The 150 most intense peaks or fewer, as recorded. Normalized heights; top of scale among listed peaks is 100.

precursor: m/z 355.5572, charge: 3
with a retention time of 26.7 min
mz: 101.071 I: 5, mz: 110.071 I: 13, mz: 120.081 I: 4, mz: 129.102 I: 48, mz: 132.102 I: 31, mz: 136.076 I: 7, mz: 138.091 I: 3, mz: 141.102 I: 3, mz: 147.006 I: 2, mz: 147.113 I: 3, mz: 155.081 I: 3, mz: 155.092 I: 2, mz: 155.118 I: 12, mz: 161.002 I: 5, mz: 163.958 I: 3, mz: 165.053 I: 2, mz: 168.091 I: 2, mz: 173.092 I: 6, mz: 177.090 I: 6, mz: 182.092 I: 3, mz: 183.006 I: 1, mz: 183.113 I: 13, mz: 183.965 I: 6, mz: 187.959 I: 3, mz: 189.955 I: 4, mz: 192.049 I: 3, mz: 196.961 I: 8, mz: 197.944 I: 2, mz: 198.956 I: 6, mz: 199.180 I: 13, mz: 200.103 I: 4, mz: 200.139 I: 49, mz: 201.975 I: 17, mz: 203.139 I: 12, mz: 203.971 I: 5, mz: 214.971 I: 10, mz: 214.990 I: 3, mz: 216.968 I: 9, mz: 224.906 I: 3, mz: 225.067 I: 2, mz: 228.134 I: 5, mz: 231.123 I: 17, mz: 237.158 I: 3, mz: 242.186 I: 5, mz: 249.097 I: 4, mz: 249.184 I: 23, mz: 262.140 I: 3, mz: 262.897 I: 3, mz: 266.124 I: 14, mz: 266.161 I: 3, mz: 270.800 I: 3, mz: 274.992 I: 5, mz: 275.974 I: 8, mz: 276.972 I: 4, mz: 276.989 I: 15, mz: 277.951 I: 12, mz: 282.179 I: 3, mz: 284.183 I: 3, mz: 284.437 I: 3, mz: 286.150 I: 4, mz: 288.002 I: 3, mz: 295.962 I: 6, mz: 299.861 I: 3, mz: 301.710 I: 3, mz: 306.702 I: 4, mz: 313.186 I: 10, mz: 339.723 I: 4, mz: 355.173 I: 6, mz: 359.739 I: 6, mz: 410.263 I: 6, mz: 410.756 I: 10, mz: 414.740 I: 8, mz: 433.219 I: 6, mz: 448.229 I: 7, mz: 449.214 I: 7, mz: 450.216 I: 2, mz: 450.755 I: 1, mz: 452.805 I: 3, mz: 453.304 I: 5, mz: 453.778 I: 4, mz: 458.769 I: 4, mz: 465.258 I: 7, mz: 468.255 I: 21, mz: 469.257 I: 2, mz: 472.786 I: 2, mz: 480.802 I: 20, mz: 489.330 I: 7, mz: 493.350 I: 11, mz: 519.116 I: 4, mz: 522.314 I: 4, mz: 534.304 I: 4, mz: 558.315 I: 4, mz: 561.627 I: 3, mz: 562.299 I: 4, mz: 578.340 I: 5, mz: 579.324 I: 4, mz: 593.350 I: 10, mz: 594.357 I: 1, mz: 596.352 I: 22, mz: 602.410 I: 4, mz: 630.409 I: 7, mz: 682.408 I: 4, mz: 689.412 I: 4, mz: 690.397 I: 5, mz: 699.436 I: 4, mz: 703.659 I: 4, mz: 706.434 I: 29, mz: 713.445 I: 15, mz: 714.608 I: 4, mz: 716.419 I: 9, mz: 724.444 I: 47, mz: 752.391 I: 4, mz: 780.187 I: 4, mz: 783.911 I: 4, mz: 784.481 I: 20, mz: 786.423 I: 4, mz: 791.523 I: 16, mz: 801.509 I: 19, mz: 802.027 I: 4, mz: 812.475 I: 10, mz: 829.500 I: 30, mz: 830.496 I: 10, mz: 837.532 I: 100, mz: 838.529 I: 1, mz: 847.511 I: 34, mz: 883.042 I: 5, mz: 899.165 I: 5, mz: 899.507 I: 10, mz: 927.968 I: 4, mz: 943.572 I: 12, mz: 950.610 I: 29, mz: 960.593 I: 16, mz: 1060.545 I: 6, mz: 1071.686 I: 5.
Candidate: NLLKKHQAL - firm, 99%
Modifications: none; Error: -0.4 ppm; Intensity explained: 31%; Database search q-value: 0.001; Species: Homo sapiens; Neutral mass: 1063.650 Da; Order not fixed by the main ion series: H6-Q7
Peaks accounted for:
837.532 y7
200.139 a2
724.444 y6
132.102 y1
950.610 y8
596.352 y5
468.255 y4
110.071 H immonium
203.139 y2
313.186 y3-18
410.756 y7-17(2+)
465.258 int(KHQA)
101.071 Q immonium
228.134 b2
522.314 int(KKHQ)
458.769 b8-17(2+)
579.324 y5-17
469.257 y4 13C
838.529 y7 13C

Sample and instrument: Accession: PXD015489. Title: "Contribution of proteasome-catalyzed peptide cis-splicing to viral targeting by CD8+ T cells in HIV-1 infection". Species: Homo sapiens. Sample details: strain: C8166; material: T cell line cells; treatment: HIV-1 IIIB infection; extract: HLA class I-bound peptides (W6/32 immunoprecipitation). The peptides went into the measurement without being digested by a protease. Recorded on Orbitrap Fusion Lumos.